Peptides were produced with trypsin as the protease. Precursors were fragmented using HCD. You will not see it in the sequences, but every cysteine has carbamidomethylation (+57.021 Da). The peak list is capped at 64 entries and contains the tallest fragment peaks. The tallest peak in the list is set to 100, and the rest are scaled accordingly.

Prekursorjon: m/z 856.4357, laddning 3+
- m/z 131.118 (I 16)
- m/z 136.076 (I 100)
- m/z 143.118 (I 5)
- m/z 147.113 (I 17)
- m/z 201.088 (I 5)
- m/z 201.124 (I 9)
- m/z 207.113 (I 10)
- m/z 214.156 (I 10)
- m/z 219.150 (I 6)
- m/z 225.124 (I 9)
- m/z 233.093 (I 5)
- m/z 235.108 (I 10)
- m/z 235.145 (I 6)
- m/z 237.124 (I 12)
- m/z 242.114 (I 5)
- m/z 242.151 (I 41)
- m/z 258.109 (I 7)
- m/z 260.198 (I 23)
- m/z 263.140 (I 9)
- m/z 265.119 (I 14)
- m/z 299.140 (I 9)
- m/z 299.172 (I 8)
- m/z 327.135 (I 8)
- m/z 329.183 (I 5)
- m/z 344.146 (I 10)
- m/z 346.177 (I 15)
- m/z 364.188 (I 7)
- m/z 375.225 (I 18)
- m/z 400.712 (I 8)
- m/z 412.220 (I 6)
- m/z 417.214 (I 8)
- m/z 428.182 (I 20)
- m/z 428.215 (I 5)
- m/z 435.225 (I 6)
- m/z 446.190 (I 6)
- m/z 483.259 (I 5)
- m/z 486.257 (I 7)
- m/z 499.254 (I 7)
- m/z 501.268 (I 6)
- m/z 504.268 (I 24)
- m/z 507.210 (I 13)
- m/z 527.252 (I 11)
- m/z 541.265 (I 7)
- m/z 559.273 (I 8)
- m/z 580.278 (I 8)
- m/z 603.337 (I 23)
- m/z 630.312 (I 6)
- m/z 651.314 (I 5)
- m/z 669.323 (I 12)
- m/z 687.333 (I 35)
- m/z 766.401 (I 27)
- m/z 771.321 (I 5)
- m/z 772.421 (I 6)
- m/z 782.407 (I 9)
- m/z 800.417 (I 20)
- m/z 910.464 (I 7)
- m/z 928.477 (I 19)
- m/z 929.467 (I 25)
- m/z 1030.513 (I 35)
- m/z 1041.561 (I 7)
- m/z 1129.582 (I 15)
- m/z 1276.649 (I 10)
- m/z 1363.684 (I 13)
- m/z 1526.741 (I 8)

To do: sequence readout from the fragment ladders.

The 3+ precursor ion, m/z 856.4357, has neutral mass 2566.285 Da.

y-ion ladder, read starting at the C-terminus, from H2O plus a proton (19.018):
y1 147.113: +128.095 = K
y2 260.198: +113.085 = L/I
y3 375.225: +115.027 = D
y4 504.268: +129.043 = E
y5 603.337: +99.069 = V
y6 766.401: +163.064 = Y
y7 929.467: +163.066 = Y
y8 1030.513: +101.046 = T
y9 1129.582: +99.069 = V
y10 1276.649: +147.067 = F
y11 1363.684: +87.035 = S
y12 1526.741: +163.057 = Y
Step from the final y ion to the whole peptide (MH+): 1040.55 = an open gap

Here is the b series, read from the N-terminus and starting from a proton (1.007):
b2 242.151: +241.144 = a gap that fits L/I + Q (order open)
b3 329.183: +87.032 = S
b5 501.268: +172.085 = a gap that fits A + T (order open)
b6 630.312: +129.044 = E
b7 687.333: +57.021 = G
b8 800.417: +113.084 = L/I
b9 928.477: +128.060 = Q
b10 1041.561: +113.084 = L/I

Together the steps give <gap 241.144>S<gap 172.085>EGLQLYSFVTYYVEDLK, with each open stretch written as its mass. I and L are not distinguished.

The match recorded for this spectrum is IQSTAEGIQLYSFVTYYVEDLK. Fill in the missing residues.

241.144 Da is IQ, whose residues add up to 241.143.
172.085 Da is TA, whose residues add up to 172.085.
Total: 2566.284 Da calculated, 2566.285 Da from the precursor.

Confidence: 0.99
What each peak is:
147.113,y1
260.198,y2
375.225,y3
504.268,y4
603.337,y5
766.401,y6
929.467,y7
1030.513,y8
1129.582,y9
1276.649,y10
1363.684,y11
1526.741,y12
242.151,b2
329.183,b3
501.268,b5
630.312,b6
687.333,b7
800.417,b8
928.477,b9
1041.561,b10
486.257,y4-H2O
225.124,b2-NH3
412.220,b4-H2O
483.259,b5-H2O
669.323,b7-H2O
782.407,b8-H2O
910.464,b9-H2O
214.156,a2
772.421,a8
201.088,AE internal
201.124,VT internal
207.113,SF-CO internal
235.108,SF internal
235.145,YV-CO internal
237.124,TY-CO internal
258.109,AEG internal
263.140,YV internal
265.119,TY internal
299.140,YY-CO internal
299.172,GIQ internal
327.135,YY internal
344.146,VED internal
346.177,LYS-H2O internal
364.188,LYS internal
428.182,TYY internal
428.215,EGIQ internal
435.225,SFVT internal
507.210,YVED internal
527.252,VTYY internal
136.076,imm. Y